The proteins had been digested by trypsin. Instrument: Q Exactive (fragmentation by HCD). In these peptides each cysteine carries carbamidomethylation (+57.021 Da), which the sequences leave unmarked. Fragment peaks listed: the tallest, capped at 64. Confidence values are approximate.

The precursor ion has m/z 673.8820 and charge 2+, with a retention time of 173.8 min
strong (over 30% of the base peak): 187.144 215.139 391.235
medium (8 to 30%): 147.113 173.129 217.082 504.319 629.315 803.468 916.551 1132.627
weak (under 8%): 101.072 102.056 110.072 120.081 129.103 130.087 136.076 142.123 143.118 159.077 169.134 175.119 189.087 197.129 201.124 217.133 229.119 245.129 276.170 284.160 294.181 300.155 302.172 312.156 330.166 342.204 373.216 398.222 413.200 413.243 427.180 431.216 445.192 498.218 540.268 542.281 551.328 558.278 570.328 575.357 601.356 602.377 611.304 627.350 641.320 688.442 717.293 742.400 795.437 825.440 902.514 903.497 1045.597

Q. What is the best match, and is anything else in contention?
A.
* TLSELDLAIPFK (secure)

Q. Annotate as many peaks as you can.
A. 147.113 is y1; 294.181 is y2; 391.235 is y3; 504.319 is y4; 575.357 is y5; 688.442 is y6; 803.468 is y7; 916.551 is y8; 1045.597 is y9; 1132.627 is y10; 215.139 is b2; 302.172 is b3; 431.216 is b4; 129.103 is y1-18; 130.087 is y1-17; 276.170 is y2-18; 197.129 is b2-18; 284.160 is b3-18; 413.200 is b4-18; 641.320 is b6-18; 825.440 is b8-18; 187.144 is a2; 173.129 is LS-28 internal; 189.087 is SE-28 internal; 201.124 is LS internal; 217.082 is SE internal; 217.133 is PF-28 internal; 229.119 is LD internal; 245.129 is PF internal; 300.155 is DLA internal; 312.156 is LSE-18 internal; 330.166 is LSE internal; 342.204 is LDL internal; 413.243 is LDLA internal; 445.192 is SELD internal; 102.056 is imm(E); 120.081 is imm(F)

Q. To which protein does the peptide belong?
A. Nuclear migration protein nudC (NUDC, Q5ZIN1, Gallus gallus), residues 187 to 198.

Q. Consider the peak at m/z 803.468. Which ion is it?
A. The ion at m/z 803.468 is y7, corresponding to the last 7 residues (DLAIPFK), charge 1+.

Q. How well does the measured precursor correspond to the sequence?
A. A theoretical m/z of 673.8819 puts the error at +0.1 ppm.